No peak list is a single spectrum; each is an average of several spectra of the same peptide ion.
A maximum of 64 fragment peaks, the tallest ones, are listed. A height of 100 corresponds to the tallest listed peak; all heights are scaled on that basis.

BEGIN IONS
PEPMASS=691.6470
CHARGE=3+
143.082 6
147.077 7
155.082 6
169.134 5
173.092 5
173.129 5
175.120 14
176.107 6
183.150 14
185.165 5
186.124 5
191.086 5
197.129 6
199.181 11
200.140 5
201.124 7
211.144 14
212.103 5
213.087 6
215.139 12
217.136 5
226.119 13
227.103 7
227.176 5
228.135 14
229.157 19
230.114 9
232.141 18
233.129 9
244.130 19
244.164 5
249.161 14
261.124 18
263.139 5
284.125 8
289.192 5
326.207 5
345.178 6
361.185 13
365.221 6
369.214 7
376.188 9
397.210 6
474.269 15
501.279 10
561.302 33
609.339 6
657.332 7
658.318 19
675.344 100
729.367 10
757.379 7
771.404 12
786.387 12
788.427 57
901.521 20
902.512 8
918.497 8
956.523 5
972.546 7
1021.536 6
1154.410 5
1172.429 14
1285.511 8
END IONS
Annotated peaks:
675.34: y6
788.43: y7
561.30: y5
901.52: y8
658.32: y6-NH3
232.14: y2
474.27: y4
228.14: int. IN
175.12: y1
1172.43: b8
249.16: a2
361.19: y3
771.40: y7-NH3
199.18: int. LI-CO
902.51: y8 M+1
1285.51: b9
972.55: y9
657.33: y6-H2O
201.12: int. SL
155.08: int. TA-H2O
227.18: int. LI
173.13: int. SL-CO
1154.41: b8-H2O
173.09: int. TA
200.14: int. IN-CO
Suggested sequence: YIC[Glutathione]GEETALINSLEGR [confident, 99%]
PTMs: glutathionylation on C3
Calculated mass: 2071.9191 Da
From protein: NADH-quinone oxidoreductase subunit F (nuoF, P31979)

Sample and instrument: Sampled organism(s): Escherichia coli. The data were collected using HCD fragmentation.